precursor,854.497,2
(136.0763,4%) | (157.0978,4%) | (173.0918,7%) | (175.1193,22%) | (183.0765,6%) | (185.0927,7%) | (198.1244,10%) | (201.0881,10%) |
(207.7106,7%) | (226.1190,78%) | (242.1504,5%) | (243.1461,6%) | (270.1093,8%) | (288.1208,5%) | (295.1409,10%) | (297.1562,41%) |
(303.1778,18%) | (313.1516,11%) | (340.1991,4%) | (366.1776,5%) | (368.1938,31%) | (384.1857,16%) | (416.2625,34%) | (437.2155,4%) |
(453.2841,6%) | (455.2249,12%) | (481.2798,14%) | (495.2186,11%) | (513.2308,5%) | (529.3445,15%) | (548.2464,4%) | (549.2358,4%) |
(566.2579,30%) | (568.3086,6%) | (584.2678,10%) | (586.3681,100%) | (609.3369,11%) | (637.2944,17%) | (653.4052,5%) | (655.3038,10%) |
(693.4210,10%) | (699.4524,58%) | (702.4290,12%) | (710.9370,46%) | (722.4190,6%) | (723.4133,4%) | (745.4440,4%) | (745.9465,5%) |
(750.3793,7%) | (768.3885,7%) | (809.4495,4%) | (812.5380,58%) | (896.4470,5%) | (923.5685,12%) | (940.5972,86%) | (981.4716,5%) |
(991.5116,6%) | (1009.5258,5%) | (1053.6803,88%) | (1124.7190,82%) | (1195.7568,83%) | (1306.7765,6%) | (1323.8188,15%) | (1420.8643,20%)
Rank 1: EASPQAALQLLGLLQR, probability 99%
Mods: none | Chemical formula: C75H130N22O23 | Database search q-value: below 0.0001 | Observed mass: 1706.979 Da | Order taken from the database: E1-A2
Assignments:
(136.0763,4%) <unassigned> | (157.0978,4%) <internal SP-CO> | (173.0918,7%) <a2> | (175.1193,22%) <y1> | (183.0765,6%) <b2-H2O> | (185.0927,7%) <internal SP> | (198.1244,10%) <internal PQ-CO> | (201.0881,10%) <b2> |
(207.7106,7%) <unassigned> | (226.1190,78%) <internal PQ> | (242.1504,5%) <internal LQ> | (243.1461,6%) <unassigned> | (270.1093,8%) <b3-H2O> | (288.1208,5%) <b3> | (295.1409,10%) <internal SPQ-H2O> | (297.1562,41%) <internal PQA> |
(303.1778,18%) <y2> | (313.1516,11%) <internal SPQ> | (340.1991,4%) <unassigned> | (366.1776,5%) <unassigned> | (368.1938,31%) <internal PQAA> | (384.1857,16%) <internal ASPQ> | (416.2625,34%) <y3> | (437.2155,4%) <unassigned> |
(453.2841,6%) <unassigned> | (455.2249,12%) <unassigned> | (481.2798,14%) <internal PQAAL> | (495.2186,11%) <b5-H2O> | (513.2308,5%) <b5> | (529.3445,15%) <y4> | (548.2464,4%) <unassigned> | (549.2358,4%) <unassigned> |
(566.2579,30%) <b6-H2O> | (568.3086,6%) <unassigned> | (584.2678,10%) <b6> | (586.3681,100%) <y5> | (609.3369,11%) <internal PQAALQ> | (637.2944,17%) <b7-H2O> | (653.4052,5%) <unassigned> | (655.3038,10%) <b7> |
(693.4210,10%) <unassigned> | (699.4524,58%) <y6> | (702.4290,12%) <y13-NH3(2+)> | (710.9370,46%) <y13(2+)> | (722.4190,6%) <unassigned> | (723.4133,4%) <unassigned> | (745.4440,4%) <y14-H2O(2+)> | (745.9465,5%) <y14-NH3(2+)> |
(750.3793,7%) <b8-H2O> | (768.3885,7%) <b8> | (809.4495,4%) <unassigned> | (812.5380,58%) <y7> | (896.4470,5%) <b9> | (923.5685,12%) <y8-NH3> | (940.5972,86%) <y8> | (981.4716,5%) <unassigned> |
(991.5116,6%) <b10-H2O> | (1009.5258,5%) <b10> | (1053.6803,88%) <y9> | (1124.7190,82%) <y10> | (1195.7568,83%) <y11> | (1306.7765,6%) <y12-NH3> | (1323.8188,15%) <y12> | (1420.8643,20%) <y13>

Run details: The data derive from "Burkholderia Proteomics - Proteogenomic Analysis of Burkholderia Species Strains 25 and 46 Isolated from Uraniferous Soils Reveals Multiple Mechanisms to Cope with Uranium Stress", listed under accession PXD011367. Species of origin: Burkholderia sp. H5.7(2011). Sample details: strain: SRS-46; genome: SAMN08567954; material: cells; treatment: untreated (no uranium); dose: 0 µM uranium; time: 1 day; medium: 4 M medium with 0.04% yeast extract. The protein sample was treated with trypsin for digestion. Which instrument? Q Exactive.